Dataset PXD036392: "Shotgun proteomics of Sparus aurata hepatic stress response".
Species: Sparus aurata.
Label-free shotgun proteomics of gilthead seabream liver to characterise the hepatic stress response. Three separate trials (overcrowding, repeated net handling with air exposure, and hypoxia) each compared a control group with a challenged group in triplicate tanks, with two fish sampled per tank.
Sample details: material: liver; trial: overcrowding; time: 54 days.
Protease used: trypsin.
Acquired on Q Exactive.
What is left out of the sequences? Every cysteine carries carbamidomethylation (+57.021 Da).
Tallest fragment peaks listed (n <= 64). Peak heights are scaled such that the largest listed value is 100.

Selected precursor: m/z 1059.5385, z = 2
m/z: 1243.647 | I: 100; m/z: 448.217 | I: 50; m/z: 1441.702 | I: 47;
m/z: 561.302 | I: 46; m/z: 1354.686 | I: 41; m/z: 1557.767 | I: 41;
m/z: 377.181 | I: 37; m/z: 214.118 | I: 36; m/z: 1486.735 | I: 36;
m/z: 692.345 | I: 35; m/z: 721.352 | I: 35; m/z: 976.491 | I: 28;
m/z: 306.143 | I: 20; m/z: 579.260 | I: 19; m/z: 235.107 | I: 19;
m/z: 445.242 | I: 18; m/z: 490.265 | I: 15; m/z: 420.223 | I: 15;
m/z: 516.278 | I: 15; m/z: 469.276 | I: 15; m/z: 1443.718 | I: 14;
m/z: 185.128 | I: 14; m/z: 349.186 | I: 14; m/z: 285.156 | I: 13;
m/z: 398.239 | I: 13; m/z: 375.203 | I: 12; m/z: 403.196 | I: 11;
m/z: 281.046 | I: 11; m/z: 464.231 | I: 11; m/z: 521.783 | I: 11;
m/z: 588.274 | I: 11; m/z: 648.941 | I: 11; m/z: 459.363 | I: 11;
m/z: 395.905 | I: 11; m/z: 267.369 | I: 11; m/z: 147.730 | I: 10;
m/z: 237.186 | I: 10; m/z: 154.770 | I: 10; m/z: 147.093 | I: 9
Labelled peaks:
int. AL 185.13
b3 214.12
int. AY 235.11
int. AVN 285.16
int. AAY 306.14
a4 349.19
b4 377.18
int. NAVI 398.24
a5 420.22
b5 448.22
y4 464.23
b6 561.30
y5 579.26
y6 692.35
y9 976.49
y12 1243.65
y13-NH3 1354.69
y14 1486.74
y15 1557.77
Plausible peptides:
  AAAYALADQPAVNAVIDDTTK [confident, 99%]
Modifications: none
Molecular formula: C92H148N24O33
Mass error: -0.8 ppm
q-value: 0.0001
Protein's organism: Sparus aurata